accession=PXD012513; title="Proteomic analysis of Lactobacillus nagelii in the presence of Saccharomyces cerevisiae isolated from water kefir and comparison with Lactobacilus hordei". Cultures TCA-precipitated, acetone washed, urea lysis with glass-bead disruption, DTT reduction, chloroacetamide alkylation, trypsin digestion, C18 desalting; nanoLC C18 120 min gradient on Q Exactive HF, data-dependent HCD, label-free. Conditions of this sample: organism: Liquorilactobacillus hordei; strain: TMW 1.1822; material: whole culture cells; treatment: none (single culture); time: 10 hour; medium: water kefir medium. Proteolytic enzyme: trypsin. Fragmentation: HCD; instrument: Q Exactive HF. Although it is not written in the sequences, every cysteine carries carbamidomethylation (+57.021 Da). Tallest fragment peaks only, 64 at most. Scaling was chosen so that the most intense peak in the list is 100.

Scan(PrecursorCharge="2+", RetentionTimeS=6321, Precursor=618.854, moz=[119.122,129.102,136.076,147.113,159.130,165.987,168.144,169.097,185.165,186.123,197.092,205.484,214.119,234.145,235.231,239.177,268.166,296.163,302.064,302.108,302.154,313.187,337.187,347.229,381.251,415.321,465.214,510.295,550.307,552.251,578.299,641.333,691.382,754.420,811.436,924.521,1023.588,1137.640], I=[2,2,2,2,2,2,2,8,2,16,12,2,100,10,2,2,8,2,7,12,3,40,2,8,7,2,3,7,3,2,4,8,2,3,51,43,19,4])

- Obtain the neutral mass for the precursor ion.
  1235.693 Da = 2 × (m/z − 1.00728).

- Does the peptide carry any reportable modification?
  Nope.

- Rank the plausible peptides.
  VNVLGLMYLSK 0.99

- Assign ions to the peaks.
  y1: 147.113
y2: 234.145
y3: 347.229
y4: 510.295
y5: 641.333
y6: 754.420
y7: 811.436
y8: 924.521
y9: 1023.588
y10: 1137.640
b2: 214.119
b3: 313.187
y1-H2O: 129.102
b2-NH3: 197.092
b3-NH3: 296.163
a2: 186.123
internal GLM: 302.154
internal GLMY: 465.214
Imm-Y: 136.076

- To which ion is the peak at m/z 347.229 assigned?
  The peak at m/z 347.229 belongs to y3, i.e. the last 3 residues (LSK), charge 1+.

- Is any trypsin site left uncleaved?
  None were missed.

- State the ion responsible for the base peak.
  m/z 214.119 is assigned as b2, that is, the first 2 residues (VN), charge 1+.

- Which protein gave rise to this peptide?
  Short-chain dehydrogenase (BSQ49_07770, A0A3Q8CA16, Liquorilactobacillus hordei), residues 120 to 130.